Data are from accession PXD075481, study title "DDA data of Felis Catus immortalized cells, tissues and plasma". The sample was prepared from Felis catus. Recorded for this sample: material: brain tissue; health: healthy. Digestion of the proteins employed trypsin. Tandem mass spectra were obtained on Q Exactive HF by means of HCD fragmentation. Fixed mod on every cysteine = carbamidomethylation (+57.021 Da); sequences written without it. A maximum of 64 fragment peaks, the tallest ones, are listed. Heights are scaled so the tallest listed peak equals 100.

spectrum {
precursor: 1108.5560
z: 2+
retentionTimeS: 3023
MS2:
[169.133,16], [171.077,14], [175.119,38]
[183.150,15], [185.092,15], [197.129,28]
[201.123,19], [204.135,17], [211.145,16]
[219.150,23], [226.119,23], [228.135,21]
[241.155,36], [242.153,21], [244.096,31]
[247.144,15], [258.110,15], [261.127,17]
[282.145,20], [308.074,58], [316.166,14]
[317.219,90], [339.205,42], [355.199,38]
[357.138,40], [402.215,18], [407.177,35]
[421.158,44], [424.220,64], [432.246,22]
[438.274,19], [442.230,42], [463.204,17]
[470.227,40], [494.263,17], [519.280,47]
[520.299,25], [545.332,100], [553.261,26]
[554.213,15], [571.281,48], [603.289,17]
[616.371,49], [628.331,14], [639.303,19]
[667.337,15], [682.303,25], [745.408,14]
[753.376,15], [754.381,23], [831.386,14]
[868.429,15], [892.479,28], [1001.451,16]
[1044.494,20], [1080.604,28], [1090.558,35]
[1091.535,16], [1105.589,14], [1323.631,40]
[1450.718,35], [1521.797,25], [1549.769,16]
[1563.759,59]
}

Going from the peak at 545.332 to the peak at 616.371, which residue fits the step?
A residue mass of 71.037, that of alanine (A), matches the observed gap of 71.039.

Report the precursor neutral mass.
2215.097 Da, where the mass equals 2 times (m/z − 1.00728).

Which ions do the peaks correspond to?
545.332 = y5; 616.371 = y6; 745.408 = y7; 892.479 = y8; 1105.589 = y10; 1450.718 = y13; 1549.769 = y14; 247.144 = b2; 407.177 = b3; 554.213 = b4; 219.150 = a2

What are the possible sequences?
  FVCM(+15.99)LVTEDNVFEAPTTVK, almost certain

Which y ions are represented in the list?
y5, y6, y7, y8, y10, y13 and y14.

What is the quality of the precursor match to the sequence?
The calculated m/z comes out at 1108.5343, for an error of +19.6 ppm.

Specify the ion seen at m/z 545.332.
m/z 545.332, ion y5, the last 5 residues (PTTVK), charge 1+.

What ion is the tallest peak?
The ion at m/z 545.332 is y5, corresponding to the last 5 residues (PTTVK), charge 1+.